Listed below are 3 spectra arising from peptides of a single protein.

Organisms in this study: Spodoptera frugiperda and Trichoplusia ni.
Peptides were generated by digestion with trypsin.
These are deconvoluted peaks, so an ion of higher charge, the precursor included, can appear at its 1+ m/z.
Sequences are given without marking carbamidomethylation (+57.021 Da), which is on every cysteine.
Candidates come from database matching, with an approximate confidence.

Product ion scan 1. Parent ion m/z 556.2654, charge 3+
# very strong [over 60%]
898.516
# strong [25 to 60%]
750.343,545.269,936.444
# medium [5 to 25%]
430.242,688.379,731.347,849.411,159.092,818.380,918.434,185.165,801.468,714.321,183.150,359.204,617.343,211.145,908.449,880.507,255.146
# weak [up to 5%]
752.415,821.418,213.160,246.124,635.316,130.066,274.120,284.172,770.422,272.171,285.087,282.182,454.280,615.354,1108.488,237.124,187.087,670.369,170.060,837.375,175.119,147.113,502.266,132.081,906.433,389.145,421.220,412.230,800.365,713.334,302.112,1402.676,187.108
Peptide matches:
1. TYRVDDVSWDASPR (very high)
Assigned peaks:
m/z 175.119: y1 +R
m/z 272.171: y2 +P
m/z 359.204: y3 +S
m/z 430.242: y4 +A
m/z 545.269: y5 +D
m/z 731.347: y6 +W
m/z 818.380: y7 +S
m/z 1402.676: y12
m/z 421.220: b3 +TYR
m/z 635.316: b5 +VD
m/z 750.343: b6 +D
m/z 849.411: b7 +V
m/z 936.444: b8 +S
m/z 255.146: y2-NH3
m/z 412.230: y4-H2O
m/z 713.334: y6-H2O
m/z 714.321: y6-NH3
m/z 800.365: y7-H2O
m/z 918.434: b8-H2O
m/z 237.124: a2
m/z 821.418: a7
m/z 908.449: a8
m/z 187.108: int. VS
m/z 246.124: int. SW-CO
m/z 274.120: int. SW
m/z 302.112: int. WD
m/z 389.145: int. SWD
m/z 159.092: imm(W)

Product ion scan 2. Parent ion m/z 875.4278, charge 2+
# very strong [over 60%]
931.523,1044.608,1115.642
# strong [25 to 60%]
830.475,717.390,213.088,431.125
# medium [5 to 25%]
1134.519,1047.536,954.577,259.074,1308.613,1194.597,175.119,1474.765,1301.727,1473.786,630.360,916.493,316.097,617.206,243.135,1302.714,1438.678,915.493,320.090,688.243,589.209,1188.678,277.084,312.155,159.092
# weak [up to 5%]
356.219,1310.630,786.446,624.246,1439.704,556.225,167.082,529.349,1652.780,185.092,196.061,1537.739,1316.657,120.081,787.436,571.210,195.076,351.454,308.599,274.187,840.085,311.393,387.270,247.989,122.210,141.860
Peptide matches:
1. EM[Oxidation]GDWALTLSNELVR (very high)
Assigned peaks:
m/z 175.119: y1 +R
m/z 274.187: y2 +V
m/z 387.270: y3 +L
m/z 630.360: y5 +NE
m/z 717.390: y6 +S
m/z 830.475: y7 +L
m/z 931.523: y8 +T
m/z 1044.608: y9 +L
m/z 1115.642: y10 +A
m/z 1301.727: y11 +W
m/z 1473.786: y13 +GD
m/z 277.084: b2 +EM[Oxidation]
m/z 213.088: b2-CH4SO
m/z 259.074: b2-H2O
m/z 316.097: b3-H2O
m/z 431.125: b4-H2O
m/z 617.206: b5-H2O
m/z 688.243: b6-H2O
m/z 243.135: int. EL
m/z 320.090: int. M[Oxidation]GD
m/z 159.092: imm(W)

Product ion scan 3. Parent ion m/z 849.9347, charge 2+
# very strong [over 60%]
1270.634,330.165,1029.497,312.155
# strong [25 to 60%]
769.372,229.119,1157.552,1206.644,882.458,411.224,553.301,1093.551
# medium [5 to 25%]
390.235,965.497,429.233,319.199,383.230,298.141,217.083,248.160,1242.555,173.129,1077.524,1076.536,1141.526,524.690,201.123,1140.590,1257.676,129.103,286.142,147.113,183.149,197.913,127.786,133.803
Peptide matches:
1. LDTVLQM[Oxidation]LSEYAATK (very high)
Assigned peaks:
m/z 147.113: y1 +K
m/z 248.160: y2 +T
m/z 319.199: y3 +A
m/z 390.235: y4 +A
m/z 553.301: y5 +Y
m/z 769.372: y7 +SE
m/z 882.458: y8 +L
m/z 1029.497: y9 +M[Oxidation]
m/z 1157.552: y10 +Q
m/z 1270.634: y11 +L
m/z 229.119: b2 +LD
m/z 330.165: b3 +T
m/z 429.233: b4 +V
m/z 129.103: y1-H2O
m/z 965.497: y9-CH4SO
m/z 1093.551: y10-CH4SO
m/z 1206.644: y11-CH4SO
m/z 312.155: b3-H2O
m/z 411.224: b4-H2O
m/z 201.123: a2
m/z 217.083: int. DT

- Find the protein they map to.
  Piwi-like protein Siwi (LOC113497222, A0A7E5VWI4, Trichoplusia ni).

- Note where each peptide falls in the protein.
  LDTVLQMLSEYAATK (319-333), TYRVDDVSWDASPR (358-371), EMGDWALTLSNELVR (477-491).

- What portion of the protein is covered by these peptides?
  Sequence coverage is 5% (44 of 903 residues).